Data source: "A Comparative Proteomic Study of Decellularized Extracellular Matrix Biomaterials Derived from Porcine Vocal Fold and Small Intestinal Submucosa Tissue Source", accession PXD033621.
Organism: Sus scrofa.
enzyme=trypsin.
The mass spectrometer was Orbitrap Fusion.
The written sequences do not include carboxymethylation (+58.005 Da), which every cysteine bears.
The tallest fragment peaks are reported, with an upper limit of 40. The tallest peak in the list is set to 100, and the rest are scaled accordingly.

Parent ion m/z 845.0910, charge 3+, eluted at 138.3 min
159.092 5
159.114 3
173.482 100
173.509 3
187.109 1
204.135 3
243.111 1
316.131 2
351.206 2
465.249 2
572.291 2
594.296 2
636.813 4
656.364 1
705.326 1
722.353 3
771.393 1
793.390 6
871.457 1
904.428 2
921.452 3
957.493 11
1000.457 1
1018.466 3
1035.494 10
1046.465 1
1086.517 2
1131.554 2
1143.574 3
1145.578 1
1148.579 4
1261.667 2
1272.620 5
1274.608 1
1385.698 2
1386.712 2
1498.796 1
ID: SVDGKEDLIWELLNQAQENFGK
Confidence in the match: almost certain
Bonds covered: 13 of 21
Measured neutral mass: 2532.251 Da
Order not fixed by the main ion series: S1-V2, D3-I9, G21-K22
Assigned peaks: {"b9": 957.493, "y9": 1035.494, "y7": 793.390, "b11": 1272.620, "W immonium": 159.092, "y10": 1148.579, "b11^2": 636.813, "y8": 921.452, "y6": 722.353, "y2": 204.135, "b10": 1143.574, "y9-17": 1018.466, "a2": 159.114, "internal-WE": 316.131, "y4": 465.249, "y5": 594.296, "y11": 1261.667, "b12+i": 1386.712, "y3": 351.206, "b12": 1385.698, "b10^2": 572.291, "y8-17": 904.428, "y10-17": 1131.554, "y6-17": 705.326, "internal-NQ": 243.111, "b2": 187.109, "b13": 1498.796}